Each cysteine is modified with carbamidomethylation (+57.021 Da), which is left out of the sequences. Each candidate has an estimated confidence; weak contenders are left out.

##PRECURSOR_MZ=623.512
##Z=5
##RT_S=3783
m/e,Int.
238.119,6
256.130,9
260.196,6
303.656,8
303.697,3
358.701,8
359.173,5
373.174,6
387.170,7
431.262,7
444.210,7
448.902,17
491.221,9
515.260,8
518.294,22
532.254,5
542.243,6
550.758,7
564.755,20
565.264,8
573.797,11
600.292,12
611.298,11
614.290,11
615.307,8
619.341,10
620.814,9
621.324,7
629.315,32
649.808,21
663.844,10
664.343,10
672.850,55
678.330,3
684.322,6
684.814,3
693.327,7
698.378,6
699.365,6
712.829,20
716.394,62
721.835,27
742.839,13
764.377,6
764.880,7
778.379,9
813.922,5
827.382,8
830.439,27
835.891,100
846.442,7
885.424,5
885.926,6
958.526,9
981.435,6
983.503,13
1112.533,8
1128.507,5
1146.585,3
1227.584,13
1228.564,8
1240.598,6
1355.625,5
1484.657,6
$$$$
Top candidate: SVEDQEHRFVASGIDVPTGMKNPTSGNLK (99%)
Theoretical neutral mass: 3112.5248 Da | Backbone bonds with an ion: 17 of 28 | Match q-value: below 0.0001 | Protein: Phospho-2-dehydro-3-deoxyheptonate aldolase (IGS65_009270, A0AAX1K274) | Observed mass: 3112.524 Da
Fragment assignments:
b15^2+	835.891
y7	716.394
y13^2+	672.850
b13^2+	721.835
y8	830.439
y5	518.294
b11^2+	649.808
b13-H2O^2+	712.829
b9^2+	564.755
y13^3+	448.902
b10	1227.584
y11^2+	573.797
b10^2+	614.290
y6	619.341
y13-NH3^2+	664.343
y13-H2O^2+	663.844
PTG internal	256.130
b14^2+	778.379
y9	958.526
b8^2+	491.221
b15-NH3^2+	827.382
PTGMK internal	515.260
y7^2+	358.701
b12^2+	693.327
y4	431.262
PTGM internal	387.170
b12-H2O^2+	684.322
PTG-H2O internal	238.119
y7-NH3	699.365
y7-H2O	698.378
b8	981.435
b16^2+ isotope	885.926
y2	260.196
SGID internal	373.174
b9	1128.507
b16^2+	885.424
y11	1146.585
b12-NH3^2+	684.814

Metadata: Material from Streptococcus mutans serotype C was analysed. Sample details: material: cytoplasmic membrane; medium: Terleckyj defined medium; genotype: wild type. The sample was digested using trypsin. Instrument = Q Exactive HF.